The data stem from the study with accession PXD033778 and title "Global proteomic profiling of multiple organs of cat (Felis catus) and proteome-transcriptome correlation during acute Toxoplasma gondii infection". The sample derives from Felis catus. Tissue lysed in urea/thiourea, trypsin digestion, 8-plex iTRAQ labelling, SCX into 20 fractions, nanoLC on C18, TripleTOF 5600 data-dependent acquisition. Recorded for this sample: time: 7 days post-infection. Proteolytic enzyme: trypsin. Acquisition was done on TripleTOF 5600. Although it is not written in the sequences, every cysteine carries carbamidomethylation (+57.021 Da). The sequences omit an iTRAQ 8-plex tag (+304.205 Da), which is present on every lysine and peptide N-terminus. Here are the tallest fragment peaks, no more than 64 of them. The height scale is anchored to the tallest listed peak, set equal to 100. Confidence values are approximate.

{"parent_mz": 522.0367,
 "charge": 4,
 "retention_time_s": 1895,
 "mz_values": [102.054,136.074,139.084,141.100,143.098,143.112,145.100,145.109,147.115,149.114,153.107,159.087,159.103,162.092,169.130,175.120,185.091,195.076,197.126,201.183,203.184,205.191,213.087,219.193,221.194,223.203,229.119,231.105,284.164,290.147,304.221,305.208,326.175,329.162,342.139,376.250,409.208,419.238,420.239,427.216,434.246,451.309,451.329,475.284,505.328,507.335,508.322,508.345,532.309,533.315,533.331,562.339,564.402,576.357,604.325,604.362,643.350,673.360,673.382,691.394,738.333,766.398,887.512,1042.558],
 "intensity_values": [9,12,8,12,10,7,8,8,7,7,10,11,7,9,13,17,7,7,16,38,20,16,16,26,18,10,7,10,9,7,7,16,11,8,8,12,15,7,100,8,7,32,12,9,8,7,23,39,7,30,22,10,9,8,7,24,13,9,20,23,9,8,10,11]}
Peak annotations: 508.345 is y2 +GK, 420.239 is b1 +D, 533.331 is b2 +L, 604.362 is b3 +A, 691.394 is b4 +S, 887.512 is b6 +PV, 673.382 is b4-H2O, 505.328 is a2, 576.357 is a3, 427.216 is int PVET, 102.054 is immonium E
Possible identities:
1. DLASPVETEM(+15.99)ALGK, 90%
Molecular formula: C76[13C]14H153N21[15N]2O30S | Theoretical neutral mass: 2084.1285 Da | Matched intensity: 30% | Bond coverage: 6 of 13 | From protein: Microtubule-associated protein (MAP4, A0ABI8AQJ9) | Protein's organism: Felis catus | Neutral mass: 2084.118 Da | Order not shown by the fragments: P5-V6, E7-L12, G13-K14